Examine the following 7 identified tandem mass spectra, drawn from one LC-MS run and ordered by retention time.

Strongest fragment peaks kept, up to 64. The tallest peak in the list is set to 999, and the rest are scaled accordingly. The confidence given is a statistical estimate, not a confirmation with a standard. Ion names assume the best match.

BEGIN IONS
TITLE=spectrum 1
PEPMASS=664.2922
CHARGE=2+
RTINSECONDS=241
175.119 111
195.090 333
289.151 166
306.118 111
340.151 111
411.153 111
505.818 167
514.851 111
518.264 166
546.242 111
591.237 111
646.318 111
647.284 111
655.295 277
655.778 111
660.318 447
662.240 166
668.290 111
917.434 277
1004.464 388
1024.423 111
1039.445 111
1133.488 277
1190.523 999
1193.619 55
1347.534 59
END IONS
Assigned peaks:
y1: 175.119
b2: 195.090
b3-H2O: 306.118
prec-H2O++: 655.295
prec-NH3++: 655.778
y5: 660.318
b6: 668.290
y7: 917.434
y8: 1004.464
b9: 1039.445
y9: 1133.488
y10: 1190.523
Peptide: HGESAWNQENR
Estimated confidence: confident

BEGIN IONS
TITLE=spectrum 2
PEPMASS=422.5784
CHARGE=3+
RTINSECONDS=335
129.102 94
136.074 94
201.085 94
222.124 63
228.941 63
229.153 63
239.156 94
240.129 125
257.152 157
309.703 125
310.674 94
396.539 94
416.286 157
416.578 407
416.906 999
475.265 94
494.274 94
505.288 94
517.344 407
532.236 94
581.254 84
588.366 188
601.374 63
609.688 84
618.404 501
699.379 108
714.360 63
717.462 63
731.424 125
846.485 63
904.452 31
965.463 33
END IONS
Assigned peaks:
y1-H2O: 129.102
imm Y: 136.074
y5++: 309.703
prec-H2O+++: 416.578
prec-NH3+++: 416.906
y8++: 505.288
y4: 517.344
b4-NH3: 532.236
y5-NH3: 601.374
y5: 618.404
y6: 717.462
Peptide: QKYEVTTLRK
Estimated confidence: fairly confident

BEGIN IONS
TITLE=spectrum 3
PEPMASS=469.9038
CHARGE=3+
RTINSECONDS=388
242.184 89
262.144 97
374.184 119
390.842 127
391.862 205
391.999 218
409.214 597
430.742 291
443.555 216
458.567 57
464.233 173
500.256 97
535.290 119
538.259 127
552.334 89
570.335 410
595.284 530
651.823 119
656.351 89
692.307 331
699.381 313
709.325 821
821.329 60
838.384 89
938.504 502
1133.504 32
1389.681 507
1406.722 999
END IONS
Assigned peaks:
y3: 409.214
prec-NH3+++: 464.233
b9++: 500.256
y4: 538.259
b5-H2O: 552.334
b5: 570.335
y5: 595.284
y6-NH3: 692.307
b6: 699.381
y6: 709.325
y7-NH3: 821.329
y7: 838.384
Peptide: ARLQTENGEFSR
Estimated confidence: fairly confident

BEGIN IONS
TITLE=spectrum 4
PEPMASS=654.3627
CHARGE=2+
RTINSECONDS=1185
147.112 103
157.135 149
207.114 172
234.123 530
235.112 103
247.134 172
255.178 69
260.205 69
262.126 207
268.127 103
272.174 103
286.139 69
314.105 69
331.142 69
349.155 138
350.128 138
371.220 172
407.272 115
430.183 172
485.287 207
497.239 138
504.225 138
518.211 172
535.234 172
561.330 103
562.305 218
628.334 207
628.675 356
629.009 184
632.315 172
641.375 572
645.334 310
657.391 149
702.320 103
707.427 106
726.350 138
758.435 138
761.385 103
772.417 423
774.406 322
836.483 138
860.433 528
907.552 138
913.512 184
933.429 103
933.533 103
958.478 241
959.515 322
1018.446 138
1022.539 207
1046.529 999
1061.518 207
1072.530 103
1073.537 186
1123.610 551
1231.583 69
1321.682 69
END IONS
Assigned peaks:
y1: 147.112
a2: 157.135
y3: 407.272
y10++: 562.305
b7: 702.320
y7: 836.483
y9: 1022.539
y10: 1123.610
Peptide: ALTDAETKAFLK
Estimated confidence: fairly confident

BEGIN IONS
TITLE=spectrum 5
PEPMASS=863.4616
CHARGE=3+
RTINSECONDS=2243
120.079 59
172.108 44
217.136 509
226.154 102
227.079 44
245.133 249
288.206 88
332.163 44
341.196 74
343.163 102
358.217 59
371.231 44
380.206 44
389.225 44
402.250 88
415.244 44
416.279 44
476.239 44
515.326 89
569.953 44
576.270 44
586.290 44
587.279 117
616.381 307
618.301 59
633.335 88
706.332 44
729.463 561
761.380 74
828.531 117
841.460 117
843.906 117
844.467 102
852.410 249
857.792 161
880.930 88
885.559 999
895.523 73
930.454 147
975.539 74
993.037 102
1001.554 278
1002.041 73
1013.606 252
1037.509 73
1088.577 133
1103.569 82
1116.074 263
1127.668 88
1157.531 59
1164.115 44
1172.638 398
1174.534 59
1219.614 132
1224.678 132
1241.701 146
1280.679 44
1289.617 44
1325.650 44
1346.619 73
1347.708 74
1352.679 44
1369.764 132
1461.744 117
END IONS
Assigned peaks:
a2: 217.136
PK internal: 226.154
b2: 245.133
y2: 288.206
IGGD internal: 343.163
b3: 358.217
GVLT internal: 371.231
y3: 402.250
b4: 415.244
y4: 515.326
b6: 587.279
y5: 616.381
y6: 729.463
y7: 828.531
b15-NH3++: 843.906
b15++: 852.410
prec-NH3+++: 857.792
b16++: 880.930
y8: 885.559
b17++: 930.454
y17-NH3++: 993.037
y17++: 1001.554
y9: 1013.606
b19++: 1037.509
b10: 1088.577
y20++: 1116.074
y10: 1127.668
y21-NH3++: 1164.115
y21++: 1172.638
b11: 1219.614
y11-NH3: 1224.678
y11: 1241.701
y12: 1369.764
b13: 1461.744
Peptide: MIIGGDPKYLMQNNQGVLTLNIR
Estimated confidence: confident

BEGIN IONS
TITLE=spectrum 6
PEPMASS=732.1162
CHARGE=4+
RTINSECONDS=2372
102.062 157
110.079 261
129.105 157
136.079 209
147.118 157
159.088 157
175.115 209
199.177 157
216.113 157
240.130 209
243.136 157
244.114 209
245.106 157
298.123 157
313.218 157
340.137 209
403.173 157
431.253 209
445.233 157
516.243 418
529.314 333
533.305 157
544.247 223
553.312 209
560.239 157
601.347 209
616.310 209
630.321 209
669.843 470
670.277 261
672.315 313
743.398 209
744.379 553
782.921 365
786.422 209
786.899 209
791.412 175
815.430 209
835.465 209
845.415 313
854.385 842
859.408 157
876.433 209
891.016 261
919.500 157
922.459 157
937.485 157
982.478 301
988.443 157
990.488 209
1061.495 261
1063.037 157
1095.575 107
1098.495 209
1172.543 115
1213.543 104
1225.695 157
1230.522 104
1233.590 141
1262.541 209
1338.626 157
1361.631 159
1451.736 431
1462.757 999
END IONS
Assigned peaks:
b3: 403.173
y12++: 669.843
b12-H2O++: 672.315
b6: 744.379
y14++: 782.921
b7: 845.415
y8: 854.385
y9: 982.478
y18++: 990.488
b9: 1061.495
y10: 1095.575
b12: 1361.631
y13: 1451.736
Peptide: RMDILDTTDNSVLLGWLKPEHDGGSR
Estimated confidence: fairly confident

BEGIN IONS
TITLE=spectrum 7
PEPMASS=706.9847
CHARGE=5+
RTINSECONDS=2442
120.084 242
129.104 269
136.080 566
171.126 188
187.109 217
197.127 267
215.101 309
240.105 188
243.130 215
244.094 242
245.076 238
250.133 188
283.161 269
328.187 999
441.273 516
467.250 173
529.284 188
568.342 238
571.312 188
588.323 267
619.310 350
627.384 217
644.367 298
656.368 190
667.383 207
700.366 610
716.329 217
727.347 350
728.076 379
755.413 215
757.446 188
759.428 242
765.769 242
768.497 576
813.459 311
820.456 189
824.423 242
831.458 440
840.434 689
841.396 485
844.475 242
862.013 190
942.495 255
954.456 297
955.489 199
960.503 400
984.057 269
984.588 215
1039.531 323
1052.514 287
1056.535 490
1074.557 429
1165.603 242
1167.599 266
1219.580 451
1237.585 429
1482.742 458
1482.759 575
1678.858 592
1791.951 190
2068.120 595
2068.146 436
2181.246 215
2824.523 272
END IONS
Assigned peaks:
y1-H2O: 129.104
b2: 243.130
b5: 571.312
b10++: 619.310
y12++: 627.384
y19+++: 656.368
b6-H2O: 700.366
y8: 768.497
b7-H2O: 813.459
b7: 831.458
b14++: 840.434
y17++: 862.013
b8-H2O: 942.495
b8: 960.503
y19++: 984.057
b9-H2O: 1056.535
b9: 1074.557
b10-H2O: 1219.580
y20: 2068.120
y21: 2181.246
Peptide: ELAKEFLENYLLTDEGLEAVNKDKPLGAVALK
Estimated confidence: fairly confident

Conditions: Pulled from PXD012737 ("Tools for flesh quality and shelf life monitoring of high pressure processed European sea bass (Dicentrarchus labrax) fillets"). Biological source: Dicentrarchus labrax. The study tests how high pressure processing (600 MPa, 25 °C, 5 min) affects the quality and shelf life of European sea bass fillets stored at 2 °C, compared with unprocessed control fillets. Label-free SWATH-MS proteomics was run on pooled myofibrillar and sarcoplasmic protein extracts from control and processed fillets after short-term and long-term storage. Myofibrillar (Tris/DTT/SDS) or sarcoplasmic (Tris) muscle extracts, acrylamide alkylation, short-GeLC in-gel trypsin digestion, C18 cleanup; nanoLC ChromXP C18 45 min gradient, TripleTOF 5600, IDA library of pooled mixture then SWATH per pool. Sample conditions: run type: pooled QC. Protease for the digest: trypsin. Tandem mass spectra were obtained on TripleTOF 5600.